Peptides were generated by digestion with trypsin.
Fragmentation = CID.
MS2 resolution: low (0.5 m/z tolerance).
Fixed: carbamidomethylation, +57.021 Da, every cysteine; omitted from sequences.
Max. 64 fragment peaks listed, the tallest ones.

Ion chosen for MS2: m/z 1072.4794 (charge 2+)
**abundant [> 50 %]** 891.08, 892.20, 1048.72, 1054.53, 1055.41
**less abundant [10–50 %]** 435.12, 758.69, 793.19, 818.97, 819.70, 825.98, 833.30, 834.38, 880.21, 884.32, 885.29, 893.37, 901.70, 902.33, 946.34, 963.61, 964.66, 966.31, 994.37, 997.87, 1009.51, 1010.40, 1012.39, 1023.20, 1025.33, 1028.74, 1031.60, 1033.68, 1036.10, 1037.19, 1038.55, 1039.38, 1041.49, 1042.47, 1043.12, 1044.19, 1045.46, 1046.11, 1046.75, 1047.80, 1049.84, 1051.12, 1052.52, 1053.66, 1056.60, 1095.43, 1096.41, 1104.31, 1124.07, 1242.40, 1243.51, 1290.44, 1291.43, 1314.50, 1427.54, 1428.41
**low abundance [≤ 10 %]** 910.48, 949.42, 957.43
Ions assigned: 793.19 -> y7 | 880.21 -> y8 +S | 994.37 -> y9 +N | 1095.43 -> y10 +T | 1242.40 -> y11 +F | 1427.54 -> y14 +GGA | 966.31 -> y18^2 | 902.33 -> b9 | 884.32 -> b9-H2O | 1096.41 -> y10 13C | 1243.51 -> y11 13C | 1428.41 -> y14 13C
Leading candidate: VLN(+0.98)MEEGGAFTNSSAEDMLK (prob. 0.70); or VLNMEEGGAFTN(+0.98)SSAEDMLK (prob. 0.05)
The site of the modification is ambiguous.